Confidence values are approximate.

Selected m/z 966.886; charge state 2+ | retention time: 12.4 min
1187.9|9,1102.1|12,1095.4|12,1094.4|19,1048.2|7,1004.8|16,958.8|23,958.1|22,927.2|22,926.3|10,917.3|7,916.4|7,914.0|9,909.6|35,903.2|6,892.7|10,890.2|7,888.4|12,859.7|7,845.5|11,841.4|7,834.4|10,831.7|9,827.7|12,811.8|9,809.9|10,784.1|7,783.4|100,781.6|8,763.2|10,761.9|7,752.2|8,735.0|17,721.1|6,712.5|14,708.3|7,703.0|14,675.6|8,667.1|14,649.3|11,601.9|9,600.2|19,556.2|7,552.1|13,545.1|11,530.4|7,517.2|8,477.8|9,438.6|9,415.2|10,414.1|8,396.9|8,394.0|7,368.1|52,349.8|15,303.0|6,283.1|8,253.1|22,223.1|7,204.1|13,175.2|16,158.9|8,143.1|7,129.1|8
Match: DHDPQMDGELKDC(+57.02)C(+57.02)GR [high]
Molecular formula: C74H117N25O30S3 | Cleavages seen: 8 of 15 | Source protein: Integrator complex subunit 9 (IntS9, Q95TS5) | Position in protein: 60-75 | Organism: Drosophila melanogaster
Peak assignments: 175.2 -> y1 | 253.1 -> b2 | 368.1 -> b3 | 552.1 -> y4 | 667.1 -> y5 | 735.0 -> y12^2 | 783.4 -> y13^2 | 909.6 -> y15^2 | 958.1 -> p-H2O^2 | 1094.4 -> y9 | 1095.4 -> y9+i

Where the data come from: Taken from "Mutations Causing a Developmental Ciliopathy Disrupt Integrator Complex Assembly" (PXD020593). The study covers Drosophila melanogaster and Homo sapiens. Recorded for this sample: strain: S2. Digestion enzyme: trypsin. The experiment used Orbitrap Fusion as its mass spectrometer. MS2 resolution: low (0.5 m/z tolerance).